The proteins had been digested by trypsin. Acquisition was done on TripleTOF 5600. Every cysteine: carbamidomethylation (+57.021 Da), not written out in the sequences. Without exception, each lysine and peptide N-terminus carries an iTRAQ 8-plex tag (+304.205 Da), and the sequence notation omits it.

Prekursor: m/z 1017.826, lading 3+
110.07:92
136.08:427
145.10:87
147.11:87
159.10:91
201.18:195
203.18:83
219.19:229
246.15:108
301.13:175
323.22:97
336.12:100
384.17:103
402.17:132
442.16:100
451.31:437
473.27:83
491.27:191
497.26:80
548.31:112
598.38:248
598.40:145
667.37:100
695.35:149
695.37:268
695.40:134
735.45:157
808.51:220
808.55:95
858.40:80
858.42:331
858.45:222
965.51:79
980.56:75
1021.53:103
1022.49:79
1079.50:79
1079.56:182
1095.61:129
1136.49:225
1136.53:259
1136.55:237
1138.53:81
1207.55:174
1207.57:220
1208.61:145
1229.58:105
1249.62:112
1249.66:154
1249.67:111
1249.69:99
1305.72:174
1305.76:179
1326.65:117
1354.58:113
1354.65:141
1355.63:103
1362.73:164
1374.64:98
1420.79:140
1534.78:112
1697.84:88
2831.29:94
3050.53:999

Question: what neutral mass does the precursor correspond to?
Computed: 3050.456 Da. Method: (m/z − 1.00728) × 3.

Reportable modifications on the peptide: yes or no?
None.

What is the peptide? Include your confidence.
GEGFYYDAFYGDLGLNDDHFK - 0.99

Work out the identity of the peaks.
451.31 (y1) | 136.08 (Y immonium) | 858.42 (b5) | 695.37 (b4) | 1136.53 (b7) | 598.38 (y2) | 491.27 (b2) | 1079.56 (y6) | 1207.55 (b8) | 1362.73 (y9) | 735.45 (y3) | 1249.66 (y8) | 1354.65 (b9) | 1534.78 (y11) | 336.12 (int. YGD) | 442.16 (int. YYD) | 110.07 (H immonium) | 1697.84 (y12) | 473.27 (b2-H2O) | 965.51 (y5)

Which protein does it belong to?
threonine--tRNA ligase (Ahy_A05g025339, A0A445D857), residues 175 to 195 (shared; other genes: 2).